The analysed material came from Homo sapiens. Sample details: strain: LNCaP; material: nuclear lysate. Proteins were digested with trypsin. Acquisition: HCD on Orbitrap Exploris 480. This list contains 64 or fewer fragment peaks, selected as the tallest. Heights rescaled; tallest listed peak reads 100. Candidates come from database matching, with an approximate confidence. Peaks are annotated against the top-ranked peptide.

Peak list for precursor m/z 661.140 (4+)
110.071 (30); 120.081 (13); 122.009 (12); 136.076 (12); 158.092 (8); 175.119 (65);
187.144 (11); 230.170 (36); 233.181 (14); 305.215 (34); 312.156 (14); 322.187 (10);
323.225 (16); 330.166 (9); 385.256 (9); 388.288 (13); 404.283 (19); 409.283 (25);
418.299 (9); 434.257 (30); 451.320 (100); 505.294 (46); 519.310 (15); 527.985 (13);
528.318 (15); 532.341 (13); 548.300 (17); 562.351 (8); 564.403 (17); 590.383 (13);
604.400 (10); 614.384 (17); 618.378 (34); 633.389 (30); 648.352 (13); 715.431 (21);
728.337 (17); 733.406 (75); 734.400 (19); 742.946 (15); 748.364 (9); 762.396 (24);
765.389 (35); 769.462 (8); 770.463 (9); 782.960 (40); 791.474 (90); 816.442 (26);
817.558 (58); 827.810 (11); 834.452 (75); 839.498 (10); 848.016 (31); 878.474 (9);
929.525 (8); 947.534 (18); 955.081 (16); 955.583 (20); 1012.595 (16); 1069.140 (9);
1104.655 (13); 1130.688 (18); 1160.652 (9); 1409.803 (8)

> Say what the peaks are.
y11^2+ (791.474), b5 (834.452), b4 (733.406), y1 (175.119), y4 (817.558), b2 (505.294), y11-NH3^2+ (782.960), whole tag (305.215), b3 (618.378), y12^2+ (848.016), b1 (434.257), b5-H2O (816.442), y4^2+ (409.283), y14^2+ iso1 (955.583), b6 (947.534), y7 (1130.688), y15^2+ (1012.595), y14^2+ (955.081), y10^2+ (742.946), y11^3+ iso1 (528.318), internal LDT-H2O (312.156), y17^2+ (1104.655), a3 (590.383), y11^3+ (527.985), y12-NH3^2+ (839.498), y3 (385.256), y16^2+ (1069.140), internal LDT (330.166), b6-H2O (929.525), y1-NH3 (158.092)

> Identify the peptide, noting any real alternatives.
[+304.2071]-EALDTILPPTRPTDK[+304.2071]PLR
Confidence: 99%
Alternative assignments: -

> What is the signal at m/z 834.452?
The m/z 834.452 peak is b5, meaning the first 5 residues (EALDT), charge 1+.

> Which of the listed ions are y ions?
y1, y3, y4, y7, y10, y11, y12, y14, y15, y16 and y17.

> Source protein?
Elongation factor 1-alpha 2 (EEF1A2, Q05639), residues 230 to 247.